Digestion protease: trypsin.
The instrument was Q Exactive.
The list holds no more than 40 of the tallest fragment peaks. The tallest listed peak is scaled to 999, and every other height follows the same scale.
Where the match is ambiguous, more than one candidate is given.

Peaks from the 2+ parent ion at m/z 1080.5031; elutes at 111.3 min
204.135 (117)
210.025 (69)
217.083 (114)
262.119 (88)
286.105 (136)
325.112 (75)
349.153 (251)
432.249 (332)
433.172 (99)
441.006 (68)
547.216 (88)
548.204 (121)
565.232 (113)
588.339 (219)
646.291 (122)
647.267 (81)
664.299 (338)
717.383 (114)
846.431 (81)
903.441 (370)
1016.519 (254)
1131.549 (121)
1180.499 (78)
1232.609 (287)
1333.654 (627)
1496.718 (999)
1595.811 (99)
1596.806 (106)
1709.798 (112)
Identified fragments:
204.135 y2 +GK
432.249 y4 +DL
588.339 y6 +GV
717.383 y7 +E
846.431 y8 +E
903.441 y9 +G
1131.549 y11 +DL
1232.609 y12 +T
1333.654 y13 +T
1496.718 y14 +Y
217.083 b2 +SE
565.232 b5 +SFN
664.299 b6 +V
286.105 b3-H2O
433.172 b4-H2O
547.216 b5-H2O
548.204 b5-NH3
646.291 b6-H2O
647.267 b6-NH3
262.119 internal FN
349.153 internal SFN
Matches:
* SESFNVYTTDLGEEGVDLGK	near certain
Mods: none
Monoisotopic mass: 2158.9906 Da
Error: +0.5 ppm
Explained intensity: 85%
Bond coverage: 12 of 19
Order not shown by the fragments: S1-E2, S3-N5, D10-L11, G15-V16, D17-L18, G19-K20